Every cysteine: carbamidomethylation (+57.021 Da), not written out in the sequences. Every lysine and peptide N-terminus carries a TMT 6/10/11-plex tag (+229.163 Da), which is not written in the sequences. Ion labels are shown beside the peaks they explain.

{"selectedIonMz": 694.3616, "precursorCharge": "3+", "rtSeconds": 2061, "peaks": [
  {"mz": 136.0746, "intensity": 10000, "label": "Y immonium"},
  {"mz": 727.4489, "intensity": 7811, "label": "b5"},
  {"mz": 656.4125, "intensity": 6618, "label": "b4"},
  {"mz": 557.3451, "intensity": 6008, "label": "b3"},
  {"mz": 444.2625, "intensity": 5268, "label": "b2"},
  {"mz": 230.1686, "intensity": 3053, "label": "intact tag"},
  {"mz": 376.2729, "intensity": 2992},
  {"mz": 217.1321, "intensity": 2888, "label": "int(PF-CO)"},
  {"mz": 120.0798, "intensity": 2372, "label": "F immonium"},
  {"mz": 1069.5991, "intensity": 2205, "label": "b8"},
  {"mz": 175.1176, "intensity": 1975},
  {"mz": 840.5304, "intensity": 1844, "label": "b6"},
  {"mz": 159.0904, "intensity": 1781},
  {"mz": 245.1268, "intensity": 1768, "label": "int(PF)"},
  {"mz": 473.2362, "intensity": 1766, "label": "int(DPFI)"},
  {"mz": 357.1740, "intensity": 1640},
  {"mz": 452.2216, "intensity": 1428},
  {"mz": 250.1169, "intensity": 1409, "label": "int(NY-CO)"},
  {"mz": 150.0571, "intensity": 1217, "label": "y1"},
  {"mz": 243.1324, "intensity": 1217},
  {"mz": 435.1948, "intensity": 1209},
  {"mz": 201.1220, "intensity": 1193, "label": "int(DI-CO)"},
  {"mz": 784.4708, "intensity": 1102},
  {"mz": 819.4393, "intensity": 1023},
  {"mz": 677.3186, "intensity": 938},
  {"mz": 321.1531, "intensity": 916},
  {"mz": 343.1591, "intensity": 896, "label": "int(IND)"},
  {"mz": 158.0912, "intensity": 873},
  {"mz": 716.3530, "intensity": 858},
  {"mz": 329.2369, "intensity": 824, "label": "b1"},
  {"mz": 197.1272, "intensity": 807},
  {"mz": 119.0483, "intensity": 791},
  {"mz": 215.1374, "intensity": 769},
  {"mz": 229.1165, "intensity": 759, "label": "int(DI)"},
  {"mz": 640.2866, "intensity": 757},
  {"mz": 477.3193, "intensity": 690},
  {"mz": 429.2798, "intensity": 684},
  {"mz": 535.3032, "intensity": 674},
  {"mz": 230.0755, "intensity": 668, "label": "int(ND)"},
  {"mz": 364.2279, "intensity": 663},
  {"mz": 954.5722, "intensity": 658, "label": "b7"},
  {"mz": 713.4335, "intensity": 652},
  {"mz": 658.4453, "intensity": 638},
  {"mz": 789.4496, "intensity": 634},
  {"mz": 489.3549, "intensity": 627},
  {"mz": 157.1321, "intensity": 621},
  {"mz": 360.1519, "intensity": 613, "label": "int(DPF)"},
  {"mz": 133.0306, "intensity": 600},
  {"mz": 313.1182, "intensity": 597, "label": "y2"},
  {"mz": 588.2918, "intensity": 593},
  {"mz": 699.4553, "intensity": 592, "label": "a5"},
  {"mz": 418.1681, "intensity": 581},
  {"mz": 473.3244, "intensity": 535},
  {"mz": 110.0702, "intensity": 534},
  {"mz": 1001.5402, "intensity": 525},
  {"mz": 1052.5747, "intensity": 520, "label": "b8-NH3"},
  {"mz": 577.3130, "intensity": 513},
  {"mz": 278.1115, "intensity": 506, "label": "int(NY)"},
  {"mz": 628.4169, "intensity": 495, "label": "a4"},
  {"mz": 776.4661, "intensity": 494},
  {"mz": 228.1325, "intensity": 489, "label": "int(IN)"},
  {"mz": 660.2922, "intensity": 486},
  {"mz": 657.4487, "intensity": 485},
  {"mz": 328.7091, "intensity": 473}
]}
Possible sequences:
  VDIVAINDPFIDLNYM - near certain
Elemental formula: C93[13C]4H150N19[15N]O28S; Mass error: -6.0 ppm; Matched intensity: 66%; Measured neutral mass: 2080.063 Da

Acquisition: Protease for the digest: trypsin. Acquired with HCD fragmentation.